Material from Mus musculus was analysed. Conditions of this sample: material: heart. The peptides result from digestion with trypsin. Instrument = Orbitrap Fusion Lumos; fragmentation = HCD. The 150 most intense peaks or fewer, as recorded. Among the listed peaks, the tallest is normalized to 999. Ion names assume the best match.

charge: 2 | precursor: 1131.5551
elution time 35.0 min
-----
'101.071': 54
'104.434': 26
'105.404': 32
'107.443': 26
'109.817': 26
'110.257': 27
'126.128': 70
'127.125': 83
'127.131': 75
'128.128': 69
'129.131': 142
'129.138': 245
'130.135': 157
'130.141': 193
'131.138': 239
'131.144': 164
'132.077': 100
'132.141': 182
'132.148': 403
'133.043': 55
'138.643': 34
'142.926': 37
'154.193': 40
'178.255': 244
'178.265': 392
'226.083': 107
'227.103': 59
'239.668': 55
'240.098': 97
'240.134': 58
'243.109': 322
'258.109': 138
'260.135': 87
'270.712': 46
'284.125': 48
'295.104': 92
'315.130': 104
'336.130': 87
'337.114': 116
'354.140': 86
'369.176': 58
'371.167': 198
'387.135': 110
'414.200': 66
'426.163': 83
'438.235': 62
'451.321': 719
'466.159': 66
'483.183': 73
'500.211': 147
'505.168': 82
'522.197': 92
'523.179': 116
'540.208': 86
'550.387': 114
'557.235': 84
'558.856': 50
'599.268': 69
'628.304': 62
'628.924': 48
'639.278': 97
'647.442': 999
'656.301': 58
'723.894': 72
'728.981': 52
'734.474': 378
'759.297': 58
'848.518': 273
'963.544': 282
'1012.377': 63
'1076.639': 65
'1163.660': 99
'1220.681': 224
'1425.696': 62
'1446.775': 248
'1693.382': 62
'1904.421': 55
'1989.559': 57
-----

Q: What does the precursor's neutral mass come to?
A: With 1.00728 as the proton mass, (m/z − 1.00728) × 2 = 2261.096 Da.

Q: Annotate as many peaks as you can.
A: y1 at 451.321; y2 at 550.387; y3 at 647.442; y4 at 734.474; y5 at 848.518; y6 at 963.544; y8 at 1163.660; y9 at 1220.681; y11 at 1446.775; y11(2+) at 723.894; b2 at 243.109; b3 at 371.167; b4 at 500.211; b5 at 557.235; b6 at 656.301; b2-NH3 at 226.083; b3-NH3 at 354.140; b4-NH3 at 483.183; b5-NH3 at 540.208; b6-NH3 at 639.278; a6 at 628.304; int. PE at 227.103; int. QE-H2O at 240.098; int. QE at 258.109; int. PEG at 284.125; int. QEG at 315.130; int. C[+57.0215]PE at 387.135; int. QEGV at 414.200; int. PEGSID at 599.268; imm(Q) at 101.071; imm(C(cam)) at 133.043; reporter ion at 126.128; reporter ion at 127.125; reporter ion at 127.131; reporter ion at 128.128; reporter ion at 129.131; reporter ion at 129.138; reporter ion at 130.135; reporter ion at 130.141; reporter ion at 131.138; reporter ion at 131.144; reporter ion at 132.141; reporter ion at 132.148

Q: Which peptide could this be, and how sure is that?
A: NQQEGVC[+57.0215]PEGSIDNSPVK[+304.2071] 99%

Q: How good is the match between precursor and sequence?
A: The theoretical m/z is 1131.5532, which gives an error of +1.7 ppm.